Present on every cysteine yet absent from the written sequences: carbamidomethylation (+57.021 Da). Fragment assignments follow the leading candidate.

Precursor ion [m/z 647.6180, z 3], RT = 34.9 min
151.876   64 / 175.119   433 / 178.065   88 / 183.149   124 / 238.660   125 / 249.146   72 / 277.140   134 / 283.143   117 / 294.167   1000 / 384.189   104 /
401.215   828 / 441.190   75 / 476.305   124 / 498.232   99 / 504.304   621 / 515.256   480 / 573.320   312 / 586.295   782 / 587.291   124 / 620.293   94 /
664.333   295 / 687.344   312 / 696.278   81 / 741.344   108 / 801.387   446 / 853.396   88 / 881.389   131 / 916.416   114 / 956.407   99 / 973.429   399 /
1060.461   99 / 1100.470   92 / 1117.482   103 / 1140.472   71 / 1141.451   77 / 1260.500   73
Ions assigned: b2 = 294.167, y3 = 401.215, y5 = 586.295, b4 = 504.304, y4 = 515.256, y7 = 801.387, y1 = 175.119, y9 = 973.429, y6 = 687.344, b5 = 664.333, b2-NH3 = 277.140, b7 = 881.389, y8 = 916.416, y3-NH3 = 384.189, y11 = 1117.482, y10 = 1060.461, y4-NH3 = 498.232, y9-NH3 = 956.407, y11-NH3 = 1100.470, a7 = 853.396, b7++ = 441.190, y12-NH3 = 1260.500, b10 = 1140.472
Suggested sequence: RHPLCCGSGDNTANPER
Reliability: high, 99%
Calculated monoisotopic mass: 1939.8377 Da | Backbone bonds with an ion: 13 of 16 | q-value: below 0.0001 | Protein's organism: Homo sapiens | Precursor neutral mass: 1939.832 Da | Stretches of unproven order: R1-H2, P3-L4, P15-E16

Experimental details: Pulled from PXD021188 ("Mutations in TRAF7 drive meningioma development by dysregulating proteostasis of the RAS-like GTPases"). Organism: Homo sapiens. The study asks how loss of the E3 ubiquitin ligase TRAF7, mutated in meningioma, rewires the proteome of primary meningeal cells. These shotgun proteome runs likely compare TRAF7 knockdown (shTRAF7) with GFP control knockdown (shGFP), in triplicate. Sample details: material: primary meningeal cells; extract: tryptic digest, total proteome. The proteins were cleaved with trypsin. Acquired on Q Exactive HF.